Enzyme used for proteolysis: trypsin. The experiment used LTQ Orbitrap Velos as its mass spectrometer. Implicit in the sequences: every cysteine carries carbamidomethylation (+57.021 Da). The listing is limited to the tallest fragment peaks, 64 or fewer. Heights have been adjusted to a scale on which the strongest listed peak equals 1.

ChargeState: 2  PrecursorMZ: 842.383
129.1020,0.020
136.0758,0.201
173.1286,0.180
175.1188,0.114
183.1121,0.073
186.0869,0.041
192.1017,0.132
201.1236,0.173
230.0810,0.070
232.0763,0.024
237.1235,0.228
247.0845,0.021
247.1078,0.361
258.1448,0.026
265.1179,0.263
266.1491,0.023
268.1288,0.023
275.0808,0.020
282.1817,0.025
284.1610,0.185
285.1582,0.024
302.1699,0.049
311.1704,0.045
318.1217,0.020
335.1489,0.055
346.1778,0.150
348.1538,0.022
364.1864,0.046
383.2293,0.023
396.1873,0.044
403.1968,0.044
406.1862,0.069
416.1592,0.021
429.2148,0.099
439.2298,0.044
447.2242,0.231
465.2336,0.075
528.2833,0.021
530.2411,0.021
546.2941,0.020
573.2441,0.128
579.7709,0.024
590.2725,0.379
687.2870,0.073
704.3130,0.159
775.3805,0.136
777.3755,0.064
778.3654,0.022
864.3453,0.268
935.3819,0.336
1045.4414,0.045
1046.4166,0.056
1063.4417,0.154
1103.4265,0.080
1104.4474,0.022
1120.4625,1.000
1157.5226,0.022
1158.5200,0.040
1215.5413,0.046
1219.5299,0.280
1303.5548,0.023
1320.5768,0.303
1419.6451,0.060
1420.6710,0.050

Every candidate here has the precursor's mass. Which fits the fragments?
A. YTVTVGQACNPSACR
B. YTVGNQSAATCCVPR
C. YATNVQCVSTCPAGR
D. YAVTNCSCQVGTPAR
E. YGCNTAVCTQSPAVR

Option: A; peptide: YTVTVGQACNPSACR. Matching b and y ions: 15 for A, 5 for B, 1 for C, 1 for D and 1 for E.

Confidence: very strong
Assignments: 136.0758 = Imm-Y | 173.1286 = int(TV-28) | 175.1188 = y1 | 183.1121 = int(TV-18) | 186.0869 = int(GQ) | 201.1236 = int(TV) | 232.0763 = int(AC) | 237.1235 = a2 | 247.0845 = int(CN-28) | 247.1078 = b2-18 | 258.1448 = int(TVG) | 265.1179 = b2 | 275.0808 = int(CN) | 284.1610 = int(TVT-18) | 302.1699 = int(TVT) | 318.1217 = y2-17 | 335.1489 = y2 | 346.1778 = b3-18 | 364.1864 = b3 | 406.1862 = y3 | 416.1592 = int(PSAC) | 447.2242 = b4-18 | 465.2336 = b4 | 546.2941 = b5-18 | 573.2441 = y5-17 | 590.2725 = y5 | 687.2870 = y6-17 | 704.3130 = y6 | 864.3453 = y7 | 935.3819 = y8 | 1046.4166 = y9-17 | 1063.4417 = y9 | 1103.4265 = y10-17 | 1120.4625 = y10 | 1219.5299 = y11 | 1303.5548 = y12-17 | 1320.5768 = y12 | 1419.6451 = y13